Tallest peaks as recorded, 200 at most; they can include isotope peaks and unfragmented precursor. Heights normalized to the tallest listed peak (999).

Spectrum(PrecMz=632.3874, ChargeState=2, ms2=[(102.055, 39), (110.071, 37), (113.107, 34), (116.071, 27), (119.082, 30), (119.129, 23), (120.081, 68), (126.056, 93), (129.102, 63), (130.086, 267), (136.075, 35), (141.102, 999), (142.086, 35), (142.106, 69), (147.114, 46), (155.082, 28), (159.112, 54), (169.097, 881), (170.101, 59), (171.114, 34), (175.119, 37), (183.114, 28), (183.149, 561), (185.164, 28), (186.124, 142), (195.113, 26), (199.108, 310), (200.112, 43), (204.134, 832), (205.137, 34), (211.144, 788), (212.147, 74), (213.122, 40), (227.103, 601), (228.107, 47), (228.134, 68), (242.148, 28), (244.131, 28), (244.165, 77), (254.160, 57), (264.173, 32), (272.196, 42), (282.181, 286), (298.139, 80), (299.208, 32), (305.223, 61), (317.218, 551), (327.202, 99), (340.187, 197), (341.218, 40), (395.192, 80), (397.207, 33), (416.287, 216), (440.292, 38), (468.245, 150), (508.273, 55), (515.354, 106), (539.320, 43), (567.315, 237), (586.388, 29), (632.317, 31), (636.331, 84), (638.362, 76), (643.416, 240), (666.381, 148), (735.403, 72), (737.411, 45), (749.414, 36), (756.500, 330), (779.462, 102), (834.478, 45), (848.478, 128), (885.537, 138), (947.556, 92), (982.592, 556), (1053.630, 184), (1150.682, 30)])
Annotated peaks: -
Assignment: no peptide assigned
Neutral mass: 1262.760 Da

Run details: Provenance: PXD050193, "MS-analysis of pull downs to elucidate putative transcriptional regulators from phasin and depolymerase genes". The sample analysed here came from Cupriavidus necator H16. Sample conditions: strain: Re2058/pCB113 (derived from H16); material: promoter pull-down eluate from crude protein extract; medium: mineral salts medium with canola oil and urea; treatment: promoter DNA pull-down. Digestion of the proteins employed trypsin. Analysis was carried out on Q Exactive HF. Multiply charged fragments may be listed at their singly charged m/z, since the data were charge-deconvoluted.